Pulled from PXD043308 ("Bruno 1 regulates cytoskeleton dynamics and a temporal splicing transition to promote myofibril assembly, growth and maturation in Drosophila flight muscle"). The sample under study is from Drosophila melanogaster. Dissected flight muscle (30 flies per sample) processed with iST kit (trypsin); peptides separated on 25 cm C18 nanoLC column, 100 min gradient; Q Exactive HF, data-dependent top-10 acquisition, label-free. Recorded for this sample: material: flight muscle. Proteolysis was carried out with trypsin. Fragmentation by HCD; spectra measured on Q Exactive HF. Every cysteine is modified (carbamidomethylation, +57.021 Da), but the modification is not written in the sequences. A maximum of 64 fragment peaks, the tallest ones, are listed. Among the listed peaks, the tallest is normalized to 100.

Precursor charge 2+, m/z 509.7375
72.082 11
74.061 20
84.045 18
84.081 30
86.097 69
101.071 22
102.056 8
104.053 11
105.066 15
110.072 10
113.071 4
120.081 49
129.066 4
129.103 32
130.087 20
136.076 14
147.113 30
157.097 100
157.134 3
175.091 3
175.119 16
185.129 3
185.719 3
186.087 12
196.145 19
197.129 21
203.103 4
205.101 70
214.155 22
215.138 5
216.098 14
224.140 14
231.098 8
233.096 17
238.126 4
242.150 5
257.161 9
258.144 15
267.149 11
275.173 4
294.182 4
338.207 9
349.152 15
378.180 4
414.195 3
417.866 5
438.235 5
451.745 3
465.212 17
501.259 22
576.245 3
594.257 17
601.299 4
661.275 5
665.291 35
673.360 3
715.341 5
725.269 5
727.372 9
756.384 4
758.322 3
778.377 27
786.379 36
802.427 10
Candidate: TMANYYQK
Match probability: 99%
Modified residues: none
Calculated mass: 1017.4590 Da
Precursor error: +1.5 ppm
Matched intensity: 37%
From protein: Eukaryotic translation initiation factor 3 subunit A (eIF3a, Q9VN25)
Protein positions: 275-282
Organism: Drosophila melanogaster
Residues the ladder does not order: T1-M2
Interpreted peaks: a2 at 205.101; y6 at 786.379; y1-H2O at 129.103; imm K-NH3 at 84.081; y1 at 147.113; imm Q at 101.071; y1-NH3 at 130.087; a1 at 74.061; imm Q-NH3 at 84.045; b2 at 233.096; y2-NH3 at 258.144; int ANY at 349.152; imm Y at 136.076; imm M at 104.053; y2-H2O at 257.161; y3 at 438.235; y5 at 715.341; y2 at 275.173; y4 at 601.299